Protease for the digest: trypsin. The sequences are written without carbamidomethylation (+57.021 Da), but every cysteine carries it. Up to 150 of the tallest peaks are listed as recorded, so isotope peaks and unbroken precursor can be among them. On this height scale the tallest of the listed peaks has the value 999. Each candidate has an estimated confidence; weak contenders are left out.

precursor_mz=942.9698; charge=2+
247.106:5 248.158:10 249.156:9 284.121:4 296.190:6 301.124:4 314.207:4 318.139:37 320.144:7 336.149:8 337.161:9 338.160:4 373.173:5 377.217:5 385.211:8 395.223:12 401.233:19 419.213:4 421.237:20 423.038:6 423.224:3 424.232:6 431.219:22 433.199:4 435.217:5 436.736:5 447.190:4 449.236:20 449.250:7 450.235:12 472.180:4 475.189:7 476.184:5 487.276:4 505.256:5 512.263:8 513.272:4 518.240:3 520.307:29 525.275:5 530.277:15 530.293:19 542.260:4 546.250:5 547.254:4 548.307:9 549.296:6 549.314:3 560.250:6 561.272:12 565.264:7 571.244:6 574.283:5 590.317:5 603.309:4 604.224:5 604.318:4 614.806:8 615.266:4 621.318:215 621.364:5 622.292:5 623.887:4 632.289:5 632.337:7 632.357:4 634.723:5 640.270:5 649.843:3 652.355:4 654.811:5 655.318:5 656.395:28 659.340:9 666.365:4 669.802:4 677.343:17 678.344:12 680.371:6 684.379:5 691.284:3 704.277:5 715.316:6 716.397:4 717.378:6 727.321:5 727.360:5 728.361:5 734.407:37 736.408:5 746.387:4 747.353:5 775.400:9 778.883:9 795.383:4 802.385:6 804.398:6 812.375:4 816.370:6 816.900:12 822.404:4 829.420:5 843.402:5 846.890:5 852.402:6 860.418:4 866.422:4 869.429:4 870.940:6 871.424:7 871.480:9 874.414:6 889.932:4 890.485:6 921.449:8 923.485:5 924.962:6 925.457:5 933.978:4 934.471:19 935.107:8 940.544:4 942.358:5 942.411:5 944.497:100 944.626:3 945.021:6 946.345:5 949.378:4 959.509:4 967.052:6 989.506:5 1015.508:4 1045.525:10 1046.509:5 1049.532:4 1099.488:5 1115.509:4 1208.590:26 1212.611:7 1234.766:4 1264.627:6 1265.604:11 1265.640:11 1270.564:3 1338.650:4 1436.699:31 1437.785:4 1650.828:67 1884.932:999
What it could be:
  FSTIVEYSSHIPEFTK | 99%
Modifications: none | Molecular formula: C88H129N19O27 | Calculated monoisotopic mass: 1883.9305 Da | Error: -2.9 ppm | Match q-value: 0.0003 | Measured neutral mass: 1883.925 Da | Cleavage: one end was not made by the enzyme
Peak assignments:
y(2) 248.16
internal TIV 314.21
b(3)-H2O 318.14
b(3) 336.15
y(3)-H2O 377.22
y(3) 395.22
b(4)-H2O 431.22
b(4) 449.24
b(4) iso1 450.24
internal YSSH 475.19
a(5) 520.31
b(5)-H2O 530.29
b(5) 548.31
b(5) iso1 549.31
y(5)-H2O 603.31
y(5) 621.32
b(6)-H2O 659.34
b(6) 677.34
b(6) iso1 678.34
y(6)-H2O 716.40
y(6)-NH3 717.38
y(6) 734.41
y(13)++ 775.40
y(14)-H2O++ 816.90
b(7)-H2O 822.40
y(15)-H2O++ 860.42
y(15)++ 869.43
precursor-H2O++ 933.98
y(9) 1045.53
y(10) 1208.59
b(11) 1264.63
y(12) 1436.70
y(14) 1650.83
precursor 1884.93